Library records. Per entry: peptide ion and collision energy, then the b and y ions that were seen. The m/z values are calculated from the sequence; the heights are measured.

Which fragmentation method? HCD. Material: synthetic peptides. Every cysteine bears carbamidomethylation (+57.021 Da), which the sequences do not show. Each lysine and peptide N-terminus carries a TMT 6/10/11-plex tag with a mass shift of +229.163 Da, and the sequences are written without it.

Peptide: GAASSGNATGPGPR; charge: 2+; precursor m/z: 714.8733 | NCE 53
```text
175.119 / 352 y1
272.172 / 211 y2
287.192 / 999 b1
329.193 / 70 y3
358.229 / 999 b2
426.246 / 324 y4
429.266 / 859 b3
483.267 / 267 y5
516.298 / 478 b4
584.315 / 84 y6
603.330 / 281 b5
655.352 / 56 y7
660.351 / 506 b6
774.394 / 605 b7
826.417 / 56 y9
845.431 / 127 b8
913.449 / 42 y10
946.479 / 42 b9
1000.481 / 56 y11
```

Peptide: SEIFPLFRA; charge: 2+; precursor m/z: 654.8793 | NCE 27
```text
246.156 / 70 y2
317.202 / 190 b1
393.224 / 70 y3
446.245 / 480 b2
559.329 / 370 b3
603.361 / 270 y5
610.355 / 999 b8++
706.397 / 799 b4
863.514 / 280 y7
916.534 / 240 b6
992.556 / 90 y8
1063.603 / 60 b7
```

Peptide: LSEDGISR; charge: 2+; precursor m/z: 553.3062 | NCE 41
```text
175.119 / 430 y1
262.151 / 70 y2
343.254 / 190 b1
375.235 / 20 y3
430.286 / 100 b2
432.257 / 999 y4
547.283 / 130 y5
559.329 / 150 b3
674.356 / 500 b4
676.326 / 40 y6
731.377 / 619 b5
763.358 / 190 y7
844.461 / 100 b6
```

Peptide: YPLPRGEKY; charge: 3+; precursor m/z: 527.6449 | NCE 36
```text
182.081 / 90 y1
393.234 / 929 b1
428.766 / 130 b5++
489.782 / 130 y6++
490.286 / 130 b2
521.798 / 120 b7++
539.339 / 190 y2
594.851 / 999 y8++
603.370 / 639 b3
668.382 / 90 y3
725.403 / 500 y4
978.557 / 40 y6
1042.588 / 30 b7
1188.694 / 40 y8
```

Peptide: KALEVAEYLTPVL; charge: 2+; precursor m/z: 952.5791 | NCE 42
```text
132.102 / 10 y1
231.170 / 180 y2
328.223 / 240 y3
429.271 / 30 y4
535.852 / 769 b6++
587.428 / 230 b1
600.374 / 999 b7++
658.465 / 130 b2
681.905 / 140 b8++
771.549 / 100 b3
900.592 / 250 b4
999.660 / 120 b5
1070.697 / 110 b6
1199.740 / 170 b7
1362.803 / 30 b8
```

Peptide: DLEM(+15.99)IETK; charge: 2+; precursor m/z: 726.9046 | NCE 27
```text
345.197 / 999 b1
376.276 / 500 y1
458.281 / 500 b2
477.323 / 749 y2
587.324 / 749 b3
606.366 / 500 y3
734.359 / 250 b4
```

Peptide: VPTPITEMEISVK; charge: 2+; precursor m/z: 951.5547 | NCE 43
```text
329.239 / 999 b1
376.276 / 559 y1
426.291 / 70 b2
475.344 / 220 y2
527.339 / 180 b3
562.376 / 490 y3
675.460 / 210 y4
737.476 / 40 b5
804.503 / 110 y5
838.524 / 10 b6
935.543 / 120 y6
967.566 / 40 b7
1064.586 / 50 y7
1098.607 / 10 b8
1165.634 / 100 y8
1227.649 / 30 b9
1278.718 / 10 y9
1375.770 / 50 y10
1573.871 / 40 y12
```

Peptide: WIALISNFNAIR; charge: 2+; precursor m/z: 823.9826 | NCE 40
```text
175.119 / 599 y1
288.203 / 70 y2
359.240 / 90 y3
416.250 / 999 b1
473.283 / 100 y4
529.334 / 470 b2
600.371 / 679 b3
620.352 / 90 y5
713.455 / 649 b4
734.394 / 90 y6
821.426 / 190 y7
826.539 / 240 b5
913.571 / 100 b6
934.510 / 180 y8
1027.614 / 90 b7
1047.595 / 140 y9
1118.632 / 390 y10
1231.716 / 260 y11
```

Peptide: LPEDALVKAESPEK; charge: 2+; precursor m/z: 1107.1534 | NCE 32
```text
343.254 / 679 b1
376.276 / 410 y1
569.350 / 60 b3
602.371 / 270 y3
623.874 / 70 y7++
673.408 / 50 y8++
684.377 / 470 b4
689.403 / 290 y4
755.414 / 70 b5
762.956 / 60 b10++
765.469 / 430 y10++
806.472 / 80 b11++
818.446 / 90 y5
822.982 / 100 y11++
868.498 / 130 b6
889.483 / 220 y6
919.519 / 100 b13++
936.030 / 999 y13++
967.566 / 190 b7
1246.741 / 170 y7
1324.824 / 130 b8
1345.809 / 100 y8
1395.861 / 50 b9
1524.904 / 120 b10
1529.930 / 280 y10
1611.936 / 120 b11
1871.053 / 180 y13
```